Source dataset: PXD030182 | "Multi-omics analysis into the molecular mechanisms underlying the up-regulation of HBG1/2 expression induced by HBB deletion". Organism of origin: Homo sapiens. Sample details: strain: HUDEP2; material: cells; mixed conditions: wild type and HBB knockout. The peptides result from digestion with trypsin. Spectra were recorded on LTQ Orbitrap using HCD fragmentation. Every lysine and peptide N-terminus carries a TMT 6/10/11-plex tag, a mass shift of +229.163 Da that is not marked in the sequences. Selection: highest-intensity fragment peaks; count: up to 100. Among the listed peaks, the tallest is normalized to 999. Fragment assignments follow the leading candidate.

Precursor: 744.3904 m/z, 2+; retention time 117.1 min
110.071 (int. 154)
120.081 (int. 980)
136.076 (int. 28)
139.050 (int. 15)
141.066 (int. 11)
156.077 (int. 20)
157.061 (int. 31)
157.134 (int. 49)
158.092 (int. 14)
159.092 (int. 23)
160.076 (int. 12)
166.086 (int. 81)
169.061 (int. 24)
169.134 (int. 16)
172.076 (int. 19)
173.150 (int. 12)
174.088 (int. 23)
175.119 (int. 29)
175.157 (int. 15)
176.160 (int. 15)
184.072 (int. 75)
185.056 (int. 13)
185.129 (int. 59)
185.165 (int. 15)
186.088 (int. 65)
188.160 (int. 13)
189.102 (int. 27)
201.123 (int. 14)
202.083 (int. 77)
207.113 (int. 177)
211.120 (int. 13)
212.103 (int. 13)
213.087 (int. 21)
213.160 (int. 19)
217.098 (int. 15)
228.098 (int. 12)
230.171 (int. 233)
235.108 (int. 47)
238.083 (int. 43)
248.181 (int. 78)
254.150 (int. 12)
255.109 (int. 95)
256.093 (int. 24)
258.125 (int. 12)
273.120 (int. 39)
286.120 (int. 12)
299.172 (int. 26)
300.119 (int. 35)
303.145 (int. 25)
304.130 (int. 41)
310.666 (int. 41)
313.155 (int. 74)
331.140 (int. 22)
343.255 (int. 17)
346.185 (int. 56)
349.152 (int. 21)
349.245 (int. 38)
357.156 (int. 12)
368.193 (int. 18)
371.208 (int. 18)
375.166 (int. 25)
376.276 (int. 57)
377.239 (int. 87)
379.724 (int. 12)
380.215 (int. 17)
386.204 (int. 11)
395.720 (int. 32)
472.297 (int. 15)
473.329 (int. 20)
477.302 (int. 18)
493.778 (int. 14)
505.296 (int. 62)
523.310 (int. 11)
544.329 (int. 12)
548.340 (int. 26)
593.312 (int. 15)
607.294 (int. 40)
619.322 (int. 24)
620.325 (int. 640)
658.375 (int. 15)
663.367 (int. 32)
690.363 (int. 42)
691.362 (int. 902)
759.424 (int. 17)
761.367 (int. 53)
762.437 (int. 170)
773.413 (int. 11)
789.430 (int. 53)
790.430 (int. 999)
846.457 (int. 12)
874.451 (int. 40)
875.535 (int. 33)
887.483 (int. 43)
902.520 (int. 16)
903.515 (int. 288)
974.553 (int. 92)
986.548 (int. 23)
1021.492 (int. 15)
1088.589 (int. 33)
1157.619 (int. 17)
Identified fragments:
m/z 166.086: y1+
m/z 313.155: y2+
m/z 377.239: b1+
m/z 505.296: b2+
m/z 620.325: b3+
m/z 691.362: b4+
m/z 790.430: b5+
m/z 903.515: b6+
m/z 974.553: b7+
m/z 1088.589: b8+
m/z 1157.619: b9-H2O+
m/z 349.245: a1+
m/z 477.302: a2+
m/z 663.367: a4+
m/z 762.437: a5+
m/z 157.134: int. LA-CO
m/z 158.092: int. AN-CO
m/z 174.088: int. NS-CO
m/z 184.072: int. NS-H2O
m/z 185.129: int. LA
m/z 185.165: int. VL-CO
m/z 186.088: int. AN
m/z 202.083: int. NS
m/z 207.113: int. SF-CO
m/z 213.160: int. VL
m/z 217.098: int. SF-H2O
m/z 235.108: int. SF
m/z 255.109: int. ANS-H2O
m/z 273.120: int. ANS
m/z 299.172: int. LAN
m/z 331.140: int. NSF-H2O
m/z 349.152: int. NSF
m/z 386.204: int. LANS
m/z 120.081: imm(F)
m/z 230.171: whole tag
Rank 1: FQDAVLANSFF [high, 99%]
Mods: only the fixed ones
Elemental formula: C68[13C]4H103N14[15N]O19
Calculated monoisotopic mass: 1486.7659 Da
Intensity explained: 77%
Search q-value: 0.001